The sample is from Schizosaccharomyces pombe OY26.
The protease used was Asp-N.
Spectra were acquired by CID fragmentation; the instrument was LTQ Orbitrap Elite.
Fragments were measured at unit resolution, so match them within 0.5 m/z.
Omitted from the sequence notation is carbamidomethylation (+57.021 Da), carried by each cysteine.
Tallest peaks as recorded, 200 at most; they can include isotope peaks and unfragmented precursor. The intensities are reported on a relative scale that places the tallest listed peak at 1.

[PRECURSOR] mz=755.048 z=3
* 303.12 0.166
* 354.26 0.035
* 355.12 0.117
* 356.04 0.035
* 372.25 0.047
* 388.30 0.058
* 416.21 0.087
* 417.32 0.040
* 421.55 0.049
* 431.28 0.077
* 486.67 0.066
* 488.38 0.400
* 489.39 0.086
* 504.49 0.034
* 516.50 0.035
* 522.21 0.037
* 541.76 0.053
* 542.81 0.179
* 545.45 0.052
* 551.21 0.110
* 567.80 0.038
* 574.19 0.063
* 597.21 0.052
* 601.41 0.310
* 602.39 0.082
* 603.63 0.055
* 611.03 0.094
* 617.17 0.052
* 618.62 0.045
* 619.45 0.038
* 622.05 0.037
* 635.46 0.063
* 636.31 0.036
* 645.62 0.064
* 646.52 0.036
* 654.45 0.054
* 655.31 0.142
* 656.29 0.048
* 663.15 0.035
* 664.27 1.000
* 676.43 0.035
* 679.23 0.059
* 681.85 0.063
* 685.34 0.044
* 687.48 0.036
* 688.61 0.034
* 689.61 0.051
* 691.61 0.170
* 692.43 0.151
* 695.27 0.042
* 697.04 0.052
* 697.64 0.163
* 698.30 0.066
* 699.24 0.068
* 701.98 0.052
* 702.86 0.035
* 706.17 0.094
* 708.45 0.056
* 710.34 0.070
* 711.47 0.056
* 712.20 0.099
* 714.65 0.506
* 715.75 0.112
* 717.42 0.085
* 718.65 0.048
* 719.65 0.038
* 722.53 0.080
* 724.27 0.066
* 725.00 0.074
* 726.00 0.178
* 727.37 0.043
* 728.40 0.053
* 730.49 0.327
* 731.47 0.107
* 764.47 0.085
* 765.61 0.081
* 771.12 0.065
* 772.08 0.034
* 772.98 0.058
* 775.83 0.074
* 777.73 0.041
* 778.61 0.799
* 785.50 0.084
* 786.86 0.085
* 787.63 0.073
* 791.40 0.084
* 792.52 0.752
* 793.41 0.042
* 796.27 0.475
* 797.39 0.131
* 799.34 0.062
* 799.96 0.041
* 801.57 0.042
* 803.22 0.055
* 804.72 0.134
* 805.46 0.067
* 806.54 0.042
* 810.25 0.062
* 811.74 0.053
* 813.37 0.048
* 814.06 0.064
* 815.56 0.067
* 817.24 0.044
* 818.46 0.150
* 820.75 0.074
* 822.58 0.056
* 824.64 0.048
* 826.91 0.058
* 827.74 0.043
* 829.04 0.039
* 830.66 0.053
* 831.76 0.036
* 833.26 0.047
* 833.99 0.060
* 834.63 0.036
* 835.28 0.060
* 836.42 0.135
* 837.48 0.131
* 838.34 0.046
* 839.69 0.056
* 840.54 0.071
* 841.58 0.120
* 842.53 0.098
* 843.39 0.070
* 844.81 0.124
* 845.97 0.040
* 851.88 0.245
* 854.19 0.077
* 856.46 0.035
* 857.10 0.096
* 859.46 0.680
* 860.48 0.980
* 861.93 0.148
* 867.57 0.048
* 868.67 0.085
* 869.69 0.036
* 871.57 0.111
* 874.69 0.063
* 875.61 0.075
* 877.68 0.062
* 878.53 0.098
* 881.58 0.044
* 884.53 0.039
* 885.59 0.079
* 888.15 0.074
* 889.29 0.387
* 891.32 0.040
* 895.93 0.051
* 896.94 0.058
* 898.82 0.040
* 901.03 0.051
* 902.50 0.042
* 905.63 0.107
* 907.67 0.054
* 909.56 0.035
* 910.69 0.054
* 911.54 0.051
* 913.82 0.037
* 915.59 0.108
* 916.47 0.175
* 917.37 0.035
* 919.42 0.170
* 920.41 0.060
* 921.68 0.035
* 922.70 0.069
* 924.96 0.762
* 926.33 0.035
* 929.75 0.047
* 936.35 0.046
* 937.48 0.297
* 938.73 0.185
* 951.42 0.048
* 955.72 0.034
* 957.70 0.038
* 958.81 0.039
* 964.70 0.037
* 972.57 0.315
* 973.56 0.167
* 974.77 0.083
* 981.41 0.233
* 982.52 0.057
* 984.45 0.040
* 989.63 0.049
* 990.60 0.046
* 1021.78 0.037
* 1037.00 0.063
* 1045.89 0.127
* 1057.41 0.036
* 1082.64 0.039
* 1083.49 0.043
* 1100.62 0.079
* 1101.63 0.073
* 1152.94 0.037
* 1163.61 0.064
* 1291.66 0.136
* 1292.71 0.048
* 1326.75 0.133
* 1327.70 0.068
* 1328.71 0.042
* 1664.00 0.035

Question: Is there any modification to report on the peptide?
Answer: Yes - acetylation on the N-terminus.

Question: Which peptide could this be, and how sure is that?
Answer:
1. (+42.01)-MEIEKYTPEQIEELGKGAR, confident, 99%

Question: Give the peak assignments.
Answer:
303.12  b2+ or y3+
416.21  b3+
431.28  y4+
488.38  y5+
489.39  y5+ 13C
551.21  y10++
601.41  y6+
602.39  y6+ 13C
655.31  b5-H2O+
664.27  y12++
714.65  y13++
730.49  y7+
731.47  y7+ 13C
796.27  y14++
818.46  b6-H2O+
836.42  b6+
859.46  y8+
915.59  y16-H2O++
919.42  b7-H2O+
924.96  y16++
937.48  b7+
972.57  y9+
973.56  y9+ 13C
981.41  y17++ or b16++
1045.89  y18++
1100.62  y10+
1163.61  b9+
1291.66  b10+
1292.71  b10+ 13C
1326.75  y12+
1327.70  y12+ 13C

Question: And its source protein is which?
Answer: Glutathione synthetase large chain (gsa1, P35669), residues 1 to 19.

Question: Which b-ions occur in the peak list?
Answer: b3, b6, b7, b9 and b10.

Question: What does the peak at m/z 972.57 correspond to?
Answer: The peak at m/z 972.57 is the ion y9+, which here means the last 9 residues (IEELGKGAR), charge 1+.

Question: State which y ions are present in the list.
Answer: y4, y5, y6, y7, y8, y9, y10, y12, y13, y14, y16 and y18.